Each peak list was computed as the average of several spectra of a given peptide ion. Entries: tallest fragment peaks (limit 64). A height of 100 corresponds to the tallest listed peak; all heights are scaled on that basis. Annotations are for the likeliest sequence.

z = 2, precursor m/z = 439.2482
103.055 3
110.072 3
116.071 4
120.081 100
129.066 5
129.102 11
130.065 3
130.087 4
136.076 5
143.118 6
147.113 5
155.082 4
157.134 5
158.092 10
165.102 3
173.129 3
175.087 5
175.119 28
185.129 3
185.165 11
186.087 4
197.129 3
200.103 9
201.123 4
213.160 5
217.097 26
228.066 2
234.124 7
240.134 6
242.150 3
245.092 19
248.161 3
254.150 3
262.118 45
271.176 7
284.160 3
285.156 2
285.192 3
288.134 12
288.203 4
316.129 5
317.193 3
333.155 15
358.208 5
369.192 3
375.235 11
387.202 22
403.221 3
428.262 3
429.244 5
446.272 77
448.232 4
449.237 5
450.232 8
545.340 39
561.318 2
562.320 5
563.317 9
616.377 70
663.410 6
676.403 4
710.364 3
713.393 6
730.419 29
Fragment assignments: 175.12 -> y1 +R | 288.20 -> y2 +I | 375.24 -> y3 +S | 446.27 -> y4 +A | 545.34 -> y5 +V | 616.38 -> y6 +A | 730.42 -> y7 +N | 262.12 -> b2 +FN | 333.16 -> b3 +A | 158.09 -> y1-NH3 | 271.18 -> y2-NH3 | 358.21 -> y3-NH3 | 428.26 -> y4-H2O | 429.24 -> y4-NH3 | 713.39 -> y7-NH3 | 245.09 -> b2-NH3 | 316.13 -> b3-NH3 | 234.12 -> a2 | 173.13 -> internal SI-CO | 186.09 -> internal NA | 201.12 -> internal SI | 242.15 -> internal AVA | 285.16 -> internal NAV | 120.08 -> Imm-F
Rank 1: FNAVASIR
How sure: 0.99

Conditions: This one is from Escherichia coli. Peptide fragmentation: HCD.